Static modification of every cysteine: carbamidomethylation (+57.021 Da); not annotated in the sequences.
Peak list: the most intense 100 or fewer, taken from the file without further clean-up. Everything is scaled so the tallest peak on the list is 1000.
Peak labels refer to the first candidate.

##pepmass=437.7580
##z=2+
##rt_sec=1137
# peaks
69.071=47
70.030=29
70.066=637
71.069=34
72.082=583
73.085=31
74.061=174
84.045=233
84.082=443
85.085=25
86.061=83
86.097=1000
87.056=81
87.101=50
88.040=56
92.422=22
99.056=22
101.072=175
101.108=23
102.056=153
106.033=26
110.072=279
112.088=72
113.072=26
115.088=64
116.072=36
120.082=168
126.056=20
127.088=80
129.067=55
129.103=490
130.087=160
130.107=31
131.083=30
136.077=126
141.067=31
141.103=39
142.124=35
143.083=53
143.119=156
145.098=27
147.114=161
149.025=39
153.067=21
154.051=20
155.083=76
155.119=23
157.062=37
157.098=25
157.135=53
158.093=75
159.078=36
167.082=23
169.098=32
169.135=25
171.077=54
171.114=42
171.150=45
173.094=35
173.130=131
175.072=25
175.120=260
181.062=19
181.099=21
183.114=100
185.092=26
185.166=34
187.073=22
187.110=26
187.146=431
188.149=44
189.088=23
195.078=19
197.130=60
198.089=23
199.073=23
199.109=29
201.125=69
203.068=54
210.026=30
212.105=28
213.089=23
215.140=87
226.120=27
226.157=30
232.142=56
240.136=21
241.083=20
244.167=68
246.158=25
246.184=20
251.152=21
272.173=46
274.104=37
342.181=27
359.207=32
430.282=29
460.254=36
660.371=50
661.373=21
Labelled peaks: 175.120 -> y1; 359.207 -> y3; 460.254 -> y4; 660.371 -> y6; 215.140 -> b2; 158.093 -> y1-NH3; 342.181 -> y3-NH3; 197.130 -> b2-H2O; 74.061 -> a1; 187.146 -> a2; 70.066 -> imm P; 72.082 -> imm V; 86.097 -> imm L/I; 112.088 -> imm R-NH3; 71.069 -> imm P isotope; 73.085 -> imm V isotope; 87.101 -> imm L/I isotope; 188.149 -> a2 isotope; 661.373 -> y6 isotope
Hits:
1. TITVTPSR (high, 85%)
Calculated monoisotopic mass: 873.4920 Da | Precursor error: +10.8 ppm | Share of listed intensity explained: 42% | Backbone bonds with an ion: 4 of 7 | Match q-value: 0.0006 | Precursor neutral mass: 873.501 Da

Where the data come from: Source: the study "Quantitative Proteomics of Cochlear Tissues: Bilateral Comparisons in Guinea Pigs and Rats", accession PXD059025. The study covers Rattus norvegicus and Cavia porcellus. Whole cochlea protein extraction, SDS-PAGE separation (about 90 µg protein), in-gel trypsin digestion of gel slices; nanoLC (UltiMate 3000) on Q Exactive Orbitrap, data-dependent top-10 MS/MS, label-free. Enzyme used for proteolysis: trypsin. Recorded with HCD fragmentation (instrument: Q Exactive).